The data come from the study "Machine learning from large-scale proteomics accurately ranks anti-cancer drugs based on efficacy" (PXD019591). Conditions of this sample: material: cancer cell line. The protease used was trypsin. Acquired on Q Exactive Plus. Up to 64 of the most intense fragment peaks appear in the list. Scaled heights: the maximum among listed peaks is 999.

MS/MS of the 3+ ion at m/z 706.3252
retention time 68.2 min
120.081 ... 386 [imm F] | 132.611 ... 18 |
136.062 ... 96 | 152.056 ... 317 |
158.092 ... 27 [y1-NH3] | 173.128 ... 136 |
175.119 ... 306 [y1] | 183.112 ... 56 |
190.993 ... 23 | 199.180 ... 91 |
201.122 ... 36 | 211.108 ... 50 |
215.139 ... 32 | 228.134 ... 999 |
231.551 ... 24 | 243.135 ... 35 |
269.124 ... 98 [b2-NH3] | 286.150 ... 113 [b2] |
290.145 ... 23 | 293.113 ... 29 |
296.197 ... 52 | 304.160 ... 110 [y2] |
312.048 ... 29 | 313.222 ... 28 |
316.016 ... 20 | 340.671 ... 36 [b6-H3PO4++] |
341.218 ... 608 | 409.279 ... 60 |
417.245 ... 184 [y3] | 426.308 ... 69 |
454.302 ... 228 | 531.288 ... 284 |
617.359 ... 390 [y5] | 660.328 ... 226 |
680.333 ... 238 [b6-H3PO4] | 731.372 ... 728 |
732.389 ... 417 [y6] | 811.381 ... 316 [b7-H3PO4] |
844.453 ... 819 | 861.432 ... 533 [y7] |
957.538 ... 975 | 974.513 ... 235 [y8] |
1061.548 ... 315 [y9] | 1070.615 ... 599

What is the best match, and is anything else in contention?
ERPVS[Phospho]EMFSLEDSIIER 0.99